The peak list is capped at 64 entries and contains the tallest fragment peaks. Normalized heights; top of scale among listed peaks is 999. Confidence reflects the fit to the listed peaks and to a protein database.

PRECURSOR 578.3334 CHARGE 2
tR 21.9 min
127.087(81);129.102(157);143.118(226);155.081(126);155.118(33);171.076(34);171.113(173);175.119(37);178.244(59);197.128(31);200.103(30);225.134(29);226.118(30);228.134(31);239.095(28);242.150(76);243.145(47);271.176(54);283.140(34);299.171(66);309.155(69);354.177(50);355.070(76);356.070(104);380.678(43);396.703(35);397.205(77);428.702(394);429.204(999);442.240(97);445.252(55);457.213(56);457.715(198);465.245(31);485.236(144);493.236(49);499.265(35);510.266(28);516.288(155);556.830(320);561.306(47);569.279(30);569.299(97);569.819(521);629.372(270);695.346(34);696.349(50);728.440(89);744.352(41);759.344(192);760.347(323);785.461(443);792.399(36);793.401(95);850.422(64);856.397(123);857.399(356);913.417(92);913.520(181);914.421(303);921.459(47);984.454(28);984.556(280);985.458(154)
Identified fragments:
175.119 y1
225.134 b2-H2O
226.118 b2-NH3
243.145 b2
354.177 b3-NH3
445.252 y4
499.265 y5-NH3
510.266 b5-NH3
516.288 y5
569.819 prec-NH3^2
629.372 y6
728.440 y7
785.461 y8
913.520 y9
984.556 y10
Best match: [Carbamyl]-KAQGVLAAQAR
Match probability: 0.85
Calculated monoisotopic mass: 1154.6520 Da
Mass error: +0.2 ppm
Share of listed intensity explained: 27%
Bond coverage: 8 of 10
Taxon: Homo sapiens
Measured neutral mass: 1154.652 Da

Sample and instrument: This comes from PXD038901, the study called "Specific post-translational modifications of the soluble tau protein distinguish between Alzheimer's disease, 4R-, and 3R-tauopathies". The analysed material came from Homo sapiens. Recorded for this sample: material: post mortem brain cortex. Enzyme: trypsin. MS2 spectra: HCD, acquired on Orbitrap Fusion Lumos.